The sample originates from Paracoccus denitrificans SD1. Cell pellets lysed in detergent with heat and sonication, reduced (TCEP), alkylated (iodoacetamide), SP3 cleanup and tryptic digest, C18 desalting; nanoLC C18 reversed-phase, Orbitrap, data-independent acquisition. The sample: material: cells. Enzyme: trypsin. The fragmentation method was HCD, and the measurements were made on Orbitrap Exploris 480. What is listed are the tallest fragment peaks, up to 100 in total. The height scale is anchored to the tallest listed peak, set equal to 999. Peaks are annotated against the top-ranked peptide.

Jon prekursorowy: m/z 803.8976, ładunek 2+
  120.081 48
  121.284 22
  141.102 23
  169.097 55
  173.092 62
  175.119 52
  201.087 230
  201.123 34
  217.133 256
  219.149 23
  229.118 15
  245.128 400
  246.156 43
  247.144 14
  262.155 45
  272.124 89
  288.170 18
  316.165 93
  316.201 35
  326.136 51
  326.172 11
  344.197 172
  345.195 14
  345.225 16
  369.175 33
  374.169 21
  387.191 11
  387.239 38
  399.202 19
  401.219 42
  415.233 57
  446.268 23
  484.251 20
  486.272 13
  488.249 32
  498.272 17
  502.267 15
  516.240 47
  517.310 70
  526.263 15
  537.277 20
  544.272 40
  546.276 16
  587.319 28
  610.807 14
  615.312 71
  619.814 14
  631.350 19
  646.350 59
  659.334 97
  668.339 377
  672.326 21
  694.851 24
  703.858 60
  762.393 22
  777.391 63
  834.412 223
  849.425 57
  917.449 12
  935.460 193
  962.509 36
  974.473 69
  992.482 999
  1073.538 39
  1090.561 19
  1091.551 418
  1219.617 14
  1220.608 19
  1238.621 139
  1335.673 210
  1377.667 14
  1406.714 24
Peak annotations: {"175.119": "y1 +R", "246.156": "y2 +A", "345.225": "y3 +V", "446.268": "y4 +T", "517.310": "y5 +A", "646.350": "y6 +E", "777.391": "y7 +M", "834.412": "y8 +G", "935.460": "y9 +T", "992.482": "y10 +G", "1091.551": "y11 +V", "546.276": "y11++", "1238.621": "y12 +F", "619.814": "y12++", "1335.673": "y13 +P", "668.339": "y13++", "1406.714": "y14 +A", "703.858": "y14++", "201.087": "b2 +AE", "272.124": "b3 +A", "369.175": "b4 +P", "516.240": "b5 +F", "615.312": "b6 +V", "917.449": "y9-H2O", "974.473": "y10-H2O", "1073.538": "y11-H2O", "537.277": "y11-H2O++", "1220.608": "y12-H2O", "610.807": "y12-H2O++", "659.334": "y13-H2O++", "694.851": "y14-H2O++", "173.092": "a2", "488.249": "a5", "587.319": "a6", "141.102": "internal AP-CO", "169.097": "internal AP", "201.123": "internal TV", "217.133": "internal PF-CO", "219.149": "internal FV-CO", "245.128": "internal PF", "247.144": "internal FV", "316.165": "internal APF", "344.197": "internal PFV", "401.219": "internal PFVG", "415.233": "internal APFV", "502.267": "internal PFVGT", "120.081": "immonium F"}
First choice: AEAPFVGTGMEATVAR, high
Molecular formula: C69H111N19O23S | Monoisotopic mass: 1605.7821 Da | Bonds covered: 14 of 15 | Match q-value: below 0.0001 | Protein match: DNA-directed RNA polymerase subunit beta (rpoB, A1B015) | Species: Paracoccus denitrificans | Stretches of unproven order: A1-E2